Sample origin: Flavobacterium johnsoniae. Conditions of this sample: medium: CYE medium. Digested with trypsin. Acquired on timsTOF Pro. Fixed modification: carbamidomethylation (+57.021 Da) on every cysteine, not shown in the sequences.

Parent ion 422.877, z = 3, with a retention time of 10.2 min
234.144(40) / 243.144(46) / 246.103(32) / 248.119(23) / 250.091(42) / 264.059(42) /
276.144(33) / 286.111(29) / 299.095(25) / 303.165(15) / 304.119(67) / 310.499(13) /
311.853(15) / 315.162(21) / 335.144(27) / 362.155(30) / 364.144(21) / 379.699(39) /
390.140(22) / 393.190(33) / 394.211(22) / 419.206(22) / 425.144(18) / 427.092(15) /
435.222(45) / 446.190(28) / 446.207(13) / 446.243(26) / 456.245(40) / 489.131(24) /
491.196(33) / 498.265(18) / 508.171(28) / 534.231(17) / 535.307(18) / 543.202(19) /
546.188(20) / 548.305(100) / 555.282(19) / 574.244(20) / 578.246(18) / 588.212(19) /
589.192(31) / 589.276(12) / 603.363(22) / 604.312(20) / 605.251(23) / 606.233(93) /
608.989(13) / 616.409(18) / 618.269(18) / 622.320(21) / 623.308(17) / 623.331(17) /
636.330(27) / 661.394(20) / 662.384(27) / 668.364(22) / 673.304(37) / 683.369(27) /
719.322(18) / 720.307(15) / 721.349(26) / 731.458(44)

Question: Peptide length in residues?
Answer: A total of 11 residues.

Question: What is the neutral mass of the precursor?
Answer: 1265.609 Da, where the mass equals 3 times (m/z − 1.00728).

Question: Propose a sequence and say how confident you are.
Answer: (pyro)-QHNQDLINSSK (prob. 90%)

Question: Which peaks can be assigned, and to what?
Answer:
234.14	y2
246.10	b4++
303.17	y3-H2O
335.14	a3
379.70	y7-H2O++
435.22	y4
456.25	DLIN internal
491.20	b4
548.31	y5
588.21	b5-H2O
589.19	b5-NH3
606.23	b5
661.39	y6
719.32	b6

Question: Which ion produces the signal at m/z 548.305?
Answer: The peak at m/z 548.305 belongs to y5, i.e. the last 5 residues (INSSK), charge 1+.

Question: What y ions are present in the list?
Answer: y2, y4, y5 and y6.

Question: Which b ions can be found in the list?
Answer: b4, b5 and b6.

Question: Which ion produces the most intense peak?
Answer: At m/z 548.305 the ion is y5, which denotes the last 5 residues (INSSK), charge 1+.